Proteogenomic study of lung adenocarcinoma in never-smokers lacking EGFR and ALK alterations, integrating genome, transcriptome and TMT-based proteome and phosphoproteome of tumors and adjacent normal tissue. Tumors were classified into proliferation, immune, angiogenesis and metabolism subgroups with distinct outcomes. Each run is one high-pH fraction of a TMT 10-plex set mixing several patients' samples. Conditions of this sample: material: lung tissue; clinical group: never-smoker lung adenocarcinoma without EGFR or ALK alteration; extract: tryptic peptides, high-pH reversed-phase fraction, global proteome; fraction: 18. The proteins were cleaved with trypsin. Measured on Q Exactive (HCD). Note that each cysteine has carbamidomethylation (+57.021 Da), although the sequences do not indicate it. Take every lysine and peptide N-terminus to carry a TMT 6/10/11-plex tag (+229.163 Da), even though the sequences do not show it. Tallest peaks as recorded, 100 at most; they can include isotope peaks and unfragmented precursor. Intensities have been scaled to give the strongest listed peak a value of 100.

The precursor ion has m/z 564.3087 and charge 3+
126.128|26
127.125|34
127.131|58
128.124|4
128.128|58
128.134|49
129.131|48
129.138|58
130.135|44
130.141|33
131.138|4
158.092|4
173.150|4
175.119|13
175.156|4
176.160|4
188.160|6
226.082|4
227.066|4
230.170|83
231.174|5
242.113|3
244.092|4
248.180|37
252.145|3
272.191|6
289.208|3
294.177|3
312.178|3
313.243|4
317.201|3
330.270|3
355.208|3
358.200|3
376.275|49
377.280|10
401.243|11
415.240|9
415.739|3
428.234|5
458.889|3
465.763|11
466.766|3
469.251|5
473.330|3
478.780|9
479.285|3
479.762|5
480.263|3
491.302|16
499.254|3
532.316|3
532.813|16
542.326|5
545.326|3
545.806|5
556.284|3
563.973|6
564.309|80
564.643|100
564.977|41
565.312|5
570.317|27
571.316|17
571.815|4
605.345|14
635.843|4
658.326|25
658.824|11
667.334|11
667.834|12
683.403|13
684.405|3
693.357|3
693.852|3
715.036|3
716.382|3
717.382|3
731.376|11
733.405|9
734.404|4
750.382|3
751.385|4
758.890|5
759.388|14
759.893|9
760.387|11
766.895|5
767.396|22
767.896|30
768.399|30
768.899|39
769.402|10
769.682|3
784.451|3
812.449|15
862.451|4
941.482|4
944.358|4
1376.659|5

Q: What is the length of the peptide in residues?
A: Residues: 10.

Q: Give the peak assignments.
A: precursor+++ M+1 564.643, intact tag 230.170, precursor+++ 564.309, reporter 127.131, reporter 129.138, reporter 128.128, reporter 128.134, y1 376.275, reporter 129.131, reporter 130.135, precursor+++ M+2 564.977, reporter 127.125, reporter 130.141, b3-NH3 570.317, reporter 126.128, b9++ 658.326, b3-NH3 M+1 571.316, y2 491.302, b5-NH3 812.449, y3 605.345, b4-NH3 683.403, b9++ M+1 658.824, y1 M+1 377.280, b5++ 415.240, y4 733.405, b6++ 479.762, precursor+++ M+3 565.312, intact tag M+1 231.174, b6-NH3 941.482, reporter 131.138, reporter 128.124, y4 M+1 734.404, y5 862.451, b5++ M+1 415.739, y4-NH3 716.382, b1 317.201, b4-NH3 M+1 684.405, a1 289.208, y4-H2O++ 358.200, y4-NH3 M+1 717.382, b6++ M+1 480.263, b3++ 294.177

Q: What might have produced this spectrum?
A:
  SNRIEEQNDK (confidence 0.99)

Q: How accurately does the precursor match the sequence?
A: Theoretical m/z 564.3090; mass error -0.5 ppm.

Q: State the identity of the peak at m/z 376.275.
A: The identity of the m/z 376.275 peak is y1: the last residue (K), charge 1+.